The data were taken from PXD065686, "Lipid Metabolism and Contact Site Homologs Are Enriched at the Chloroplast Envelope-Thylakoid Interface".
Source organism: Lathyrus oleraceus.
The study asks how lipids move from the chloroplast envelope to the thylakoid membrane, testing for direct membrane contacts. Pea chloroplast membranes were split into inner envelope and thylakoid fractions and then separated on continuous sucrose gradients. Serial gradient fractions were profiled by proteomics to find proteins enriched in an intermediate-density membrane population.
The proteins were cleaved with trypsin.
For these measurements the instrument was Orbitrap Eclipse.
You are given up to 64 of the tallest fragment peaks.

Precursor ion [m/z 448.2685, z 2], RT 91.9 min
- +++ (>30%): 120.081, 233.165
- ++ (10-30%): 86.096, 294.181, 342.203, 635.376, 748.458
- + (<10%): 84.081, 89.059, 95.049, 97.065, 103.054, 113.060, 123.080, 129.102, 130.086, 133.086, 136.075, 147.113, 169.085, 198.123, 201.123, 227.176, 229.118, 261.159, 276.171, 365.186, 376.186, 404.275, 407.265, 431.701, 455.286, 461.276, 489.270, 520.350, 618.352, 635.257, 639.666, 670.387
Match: FLDILFK, firm, 99%
Monoisotopic mass: 894.5215 Da | Error: +1.1 ppm | Explained intensity: 93% | Bonds covered: 6 of 6 | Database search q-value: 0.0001 | Species: Pisum sativum | Precursor neutral mass: 894.522 Da | Residues whose order the peaks leave open: none
Assignments:
K-NH3 immonium: 84.081
L/I immonium: 86.096
F immonium: 120.081
y1-H2O: 129.102
y1-NH3: 130.086
y1: 147.113
internal LD-CO: 201.123
internal IL: 227.176
internal LD: 229.118
a2: 233.165
b2: 261.159
y2-H2O: 276.171
y2: 294.181
internal LDI: 342.203
b3: 376.186
y3: 407.265
internal LDIL: 455.286
a4: 461.276
b4: 489.270
y4: 520.350
y5-NH3: 618.352
y5: 635.376
y6: 748.458